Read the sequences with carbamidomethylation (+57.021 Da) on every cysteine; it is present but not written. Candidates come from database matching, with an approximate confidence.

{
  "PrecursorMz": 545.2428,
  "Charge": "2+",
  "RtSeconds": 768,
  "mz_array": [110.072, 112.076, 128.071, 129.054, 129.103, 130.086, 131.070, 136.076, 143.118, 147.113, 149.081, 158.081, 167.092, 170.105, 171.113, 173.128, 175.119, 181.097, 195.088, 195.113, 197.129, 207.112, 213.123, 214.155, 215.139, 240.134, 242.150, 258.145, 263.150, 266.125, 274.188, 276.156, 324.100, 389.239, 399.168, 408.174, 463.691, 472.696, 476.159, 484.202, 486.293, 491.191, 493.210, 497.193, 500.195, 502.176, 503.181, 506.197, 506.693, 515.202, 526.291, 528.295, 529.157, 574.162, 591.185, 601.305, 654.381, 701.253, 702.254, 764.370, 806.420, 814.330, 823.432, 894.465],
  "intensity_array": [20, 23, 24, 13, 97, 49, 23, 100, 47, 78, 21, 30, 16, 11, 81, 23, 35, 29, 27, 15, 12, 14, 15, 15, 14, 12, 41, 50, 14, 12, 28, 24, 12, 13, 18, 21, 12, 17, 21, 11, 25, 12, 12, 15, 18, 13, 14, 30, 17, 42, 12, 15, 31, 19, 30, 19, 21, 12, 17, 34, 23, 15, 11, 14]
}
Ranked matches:
* VAAYDKLEK and an iron(III) ion in place of three protons (+52.911 Da), position not fixed by the fragments - good, 90%
Precursor neutral mass: 1088.471 Da
Assigned peaks: y1-H2O 129.103; y1-NH3 130.086; Imm-Y 136.076; a2 143.118; y1 147.113; b2 171.113; a3 214.155; b3 242.150; y2-H2O 258.145; y2 276.156; y3 389.239; b6 701.253; b7 814.330

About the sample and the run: Organisms in this study: Homo sapiens and Mus musculus. Protease: trypsin. Fragmented by HCD.